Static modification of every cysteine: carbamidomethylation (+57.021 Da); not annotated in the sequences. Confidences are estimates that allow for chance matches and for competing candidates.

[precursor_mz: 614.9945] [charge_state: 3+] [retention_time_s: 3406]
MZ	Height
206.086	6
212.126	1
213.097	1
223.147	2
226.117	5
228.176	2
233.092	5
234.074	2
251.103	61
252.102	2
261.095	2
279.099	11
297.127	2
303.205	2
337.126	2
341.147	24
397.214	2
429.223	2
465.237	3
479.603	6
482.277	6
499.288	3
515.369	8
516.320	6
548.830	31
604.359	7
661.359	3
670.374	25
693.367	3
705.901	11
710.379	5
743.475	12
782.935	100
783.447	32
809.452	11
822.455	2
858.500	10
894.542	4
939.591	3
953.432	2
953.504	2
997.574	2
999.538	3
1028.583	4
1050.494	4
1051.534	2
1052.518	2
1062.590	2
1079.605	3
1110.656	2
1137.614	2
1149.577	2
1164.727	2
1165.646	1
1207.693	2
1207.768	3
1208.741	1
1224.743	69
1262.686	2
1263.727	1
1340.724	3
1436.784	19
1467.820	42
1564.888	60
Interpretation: DYPGADPLRDVEVLRK (90%)
Calculated mass: 1841.9636 Da; Mass error: -1.0 ppm; Intensity explained: 65%; Neutral mass: 1841.962 Da; Residues the ladder does not order: D1-Y2, A5-D6, P7-R9, V11-E12, V13-K16
Peaks accounted for:
internal PGA	226.12
a(2)+	251.10
b(2)+	279.10
internal PGAD	341.15
y(8)-NH3++	499.29
y(4)+	515.37
y(10)-NH3++	604.36
y(12)++	705.90
internal PLRDVE	710.38
y(6)+	743.48
y(14)++	782.94
y(7)+	858.50
y(8)-NH3+	997.57
y(9)-NH3+	1110.66
y(10)-NH3+	1207.69
y(10)+	1224.74
y(13)+	1467.82
y(14)+	1564.89

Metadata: Organism(s): Oncorhynchus mykiss. Sample conditions: material: posterior intestinal mucosa; treatment: Yersinia ruckeri biotype 1 (CSF007-82) bath exposure; time: 3 days post exposure; extract: FASP tryptic digest. Peptides were produced with trypsin as the protease. The mass spectrometer used for acquisition was TripleTOF 5600.